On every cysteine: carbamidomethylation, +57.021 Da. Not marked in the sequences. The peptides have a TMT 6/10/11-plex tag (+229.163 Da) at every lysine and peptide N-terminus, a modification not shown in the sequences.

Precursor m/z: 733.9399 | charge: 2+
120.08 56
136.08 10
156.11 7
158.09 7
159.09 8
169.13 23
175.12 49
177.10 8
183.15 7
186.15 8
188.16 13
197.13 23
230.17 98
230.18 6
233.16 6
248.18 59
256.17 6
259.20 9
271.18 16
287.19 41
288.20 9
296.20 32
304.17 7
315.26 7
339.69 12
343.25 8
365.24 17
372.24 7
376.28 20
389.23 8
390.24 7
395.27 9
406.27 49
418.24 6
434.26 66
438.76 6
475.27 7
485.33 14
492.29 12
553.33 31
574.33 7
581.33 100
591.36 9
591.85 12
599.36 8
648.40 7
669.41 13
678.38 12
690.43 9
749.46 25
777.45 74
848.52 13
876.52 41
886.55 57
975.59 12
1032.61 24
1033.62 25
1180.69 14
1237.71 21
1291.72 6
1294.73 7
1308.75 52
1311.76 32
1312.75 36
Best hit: GFFPVVVGFIR - 0.99
PTMs: only the fixed ones | Calculated monoisotopic mass: 1465.8648 Da | Share of listed intensity explained: 70% | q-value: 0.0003 | Measured neutral mass: 1465.865 Da
Peak labels:
Imm-F	120.08
y1-NH3	158.09
internal PV-CO	169.13
y1	175.12
internal PV	197.13
cleaved tag	230.17
internal VVG	256.17
a1	259.20
y2-NH3	271.18
b1	287.19
y2	288.20
internal PVV	296.20
internal VGF	304.17
internal PVVV	395.27
a2	406.27
y3-NH3	418.24
b2	434.26
y4-NH3	475.27
y4	492.29
a3	553.33
y5-NH3	574.33
b3	581.33
y5	591.36
internal PVVVGF	599.36
b4	678.38
y6	690.43
a5	749.46
b5	777.45
a6	848.52
b6	876.52
y8	886.55
b7	975.59
b8	1032.61
y9	1033.62
y10	1180.69

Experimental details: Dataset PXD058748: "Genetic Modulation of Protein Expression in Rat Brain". Taxonomy: Rattus norvegicus. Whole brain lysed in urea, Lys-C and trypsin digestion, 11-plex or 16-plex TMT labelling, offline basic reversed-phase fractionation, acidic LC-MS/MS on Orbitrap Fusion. Conditions of this sample: material: whole brain. Proteolysis was carried out with trypsin. Acquisition: HCD on Orbitrap Fusion.